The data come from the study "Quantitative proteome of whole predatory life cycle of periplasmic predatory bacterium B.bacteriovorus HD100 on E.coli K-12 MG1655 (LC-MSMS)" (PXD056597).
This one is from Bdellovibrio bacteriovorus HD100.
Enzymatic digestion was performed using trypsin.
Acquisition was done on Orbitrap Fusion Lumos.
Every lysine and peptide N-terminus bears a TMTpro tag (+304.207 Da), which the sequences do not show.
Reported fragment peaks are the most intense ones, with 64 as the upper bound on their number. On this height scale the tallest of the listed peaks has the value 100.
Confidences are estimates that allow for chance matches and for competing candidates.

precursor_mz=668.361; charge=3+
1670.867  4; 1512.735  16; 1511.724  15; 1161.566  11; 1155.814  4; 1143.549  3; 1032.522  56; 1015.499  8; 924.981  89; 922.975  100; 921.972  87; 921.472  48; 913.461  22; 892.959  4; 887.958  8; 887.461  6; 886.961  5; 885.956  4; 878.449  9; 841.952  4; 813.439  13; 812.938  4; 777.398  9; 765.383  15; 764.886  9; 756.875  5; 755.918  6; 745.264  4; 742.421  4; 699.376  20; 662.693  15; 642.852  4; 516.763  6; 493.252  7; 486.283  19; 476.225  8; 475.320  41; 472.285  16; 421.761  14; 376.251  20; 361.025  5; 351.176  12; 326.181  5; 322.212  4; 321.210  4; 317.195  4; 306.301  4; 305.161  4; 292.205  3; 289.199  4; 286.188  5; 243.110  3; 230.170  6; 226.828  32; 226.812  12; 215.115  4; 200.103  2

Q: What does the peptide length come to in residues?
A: The peptide is 16 residues long.

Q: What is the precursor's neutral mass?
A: 2002.061 Da = 3 × (m/z − 1.00728).

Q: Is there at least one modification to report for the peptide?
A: Negative.

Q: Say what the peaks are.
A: y_4 493.252, y_7 777.398, y_8 878.449, y_10 1032.522, y_10 2+ 516.763, y_11 1161.566, y_14 2+ 764.886, b_1 376.251, b_2 475.320, b_5 2+ 421.761, b_6 2+ 486.283, b_11 2+ 699.376, b_12 2+ 755.918, b_13 2+ 812.938, y_2-NH3 305.161, y_4-NH3 476.225, y_10-NH3 1015.499, y_11-H2O 1143.549, y_14-NH3 1511.724, parent-NH3 3+ 662.693, y_14 2+ isotope 765.383, y_14-NH3 isotope 1512.735

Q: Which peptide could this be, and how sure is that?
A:
* AVPNREPGTGNINGFR, probability 99%